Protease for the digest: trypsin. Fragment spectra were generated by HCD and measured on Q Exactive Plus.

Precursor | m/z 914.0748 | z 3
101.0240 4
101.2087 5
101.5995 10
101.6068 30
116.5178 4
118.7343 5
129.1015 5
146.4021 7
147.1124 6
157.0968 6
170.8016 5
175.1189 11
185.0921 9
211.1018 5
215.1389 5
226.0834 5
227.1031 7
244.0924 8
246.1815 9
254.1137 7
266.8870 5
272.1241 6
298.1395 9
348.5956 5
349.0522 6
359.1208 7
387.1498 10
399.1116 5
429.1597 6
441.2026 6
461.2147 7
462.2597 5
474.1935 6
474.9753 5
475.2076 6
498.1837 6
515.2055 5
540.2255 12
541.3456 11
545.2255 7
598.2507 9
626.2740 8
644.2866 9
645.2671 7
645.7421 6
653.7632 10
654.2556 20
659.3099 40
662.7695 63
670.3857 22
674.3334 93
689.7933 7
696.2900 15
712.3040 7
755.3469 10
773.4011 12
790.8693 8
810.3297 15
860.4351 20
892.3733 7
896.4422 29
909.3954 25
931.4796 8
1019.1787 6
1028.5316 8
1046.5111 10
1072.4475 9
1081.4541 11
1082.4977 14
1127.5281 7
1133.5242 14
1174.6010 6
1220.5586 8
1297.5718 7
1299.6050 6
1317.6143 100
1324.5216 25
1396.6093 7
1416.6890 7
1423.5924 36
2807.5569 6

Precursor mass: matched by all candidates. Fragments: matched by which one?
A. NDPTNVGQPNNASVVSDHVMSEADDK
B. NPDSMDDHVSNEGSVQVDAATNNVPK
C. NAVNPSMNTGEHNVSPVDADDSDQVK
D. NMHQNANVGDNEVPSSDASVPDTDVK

Candidate D.

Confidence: almost certain, 99%
Peak annotations: 129.1015 y1-H2O, 147.1124 y1, 157.0968 internal VG, 185.0921 internal PS, 226.0834 internal NE-H2O, 244.0924 internal NE, 246.1815 y2, 272.1241 internal VGD, 359.1208 internal DNE, 387.1498 internal PSSD, 429.1597 internal PDTD, 462.2597 y4, 475.2076 b9-NH3++, 598.2507 b11++, 653.7632 b12-H2O++, 654.2556 b12-NH3++, 659.3099 y13++, 662.7695 b12++, 674.3334 y6, 696.2900 b6, 712.3040 b13++, 773.4011 y7, 810.3297 b7, 860.4351 y8, 892.3733 b8-NH3, 909.3954 b8, 931.4796 y9, 1046.5111 y10, 1081.4541 b10, 1133.5242 y11, 1220.5586 y12, 1297.5718 b25++, 1299.6050 y13-H2O, 1317.6143 y13, 1324.5216 b12, 1416.6890 y14, 1423.5924 b13